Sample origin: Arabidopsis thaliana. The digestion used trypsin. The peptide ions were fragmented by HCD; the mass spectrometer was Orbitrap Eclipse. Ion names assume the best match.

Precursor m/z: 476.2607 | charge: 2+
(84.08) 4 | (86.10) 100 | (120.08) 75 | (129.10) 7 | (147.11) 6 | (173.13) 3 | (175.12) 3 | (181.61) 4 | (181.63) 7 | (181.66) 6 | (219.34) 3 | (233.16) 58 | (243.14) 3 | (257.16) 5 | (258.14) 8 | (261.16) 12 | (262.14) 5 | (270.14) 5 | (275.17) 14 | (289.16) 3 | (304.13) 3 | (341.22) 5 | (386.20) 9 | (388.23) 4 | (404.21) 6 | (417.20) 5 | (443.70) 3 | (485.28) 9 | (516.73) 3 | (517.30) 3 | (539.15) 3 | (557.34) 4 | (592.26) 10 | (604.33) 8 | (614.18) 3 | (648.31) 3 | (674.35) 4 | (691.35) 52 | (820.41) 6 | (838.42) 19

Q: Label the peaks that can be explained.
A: 86.10 [immonium L/I] | 120.08 [immonium F] | 233.16 [a2] | 691.35 [y6] | 838.42 [y7] | 275.17 [y2] | 261.16 [b2] | 386.20 [y3-H2O] | 604.33 [y5] | 258.14 [y2-NH3] | 129.10 [y1-H2O] | 820.41 [y7-H2O] | 147.11 [y1] | 404.21 [y3] | 257.16 [y2-H2O] | 84.08 [immonium K-NH3] | 517.30 [y4]

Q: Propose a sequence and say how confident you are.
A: IFSSIEQK [99%]

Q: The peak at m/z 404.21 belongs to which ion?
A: m/z 404.21 represents y3, namely the last 3 residues (EQK), charge 1+.

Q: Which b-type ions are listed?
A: b2.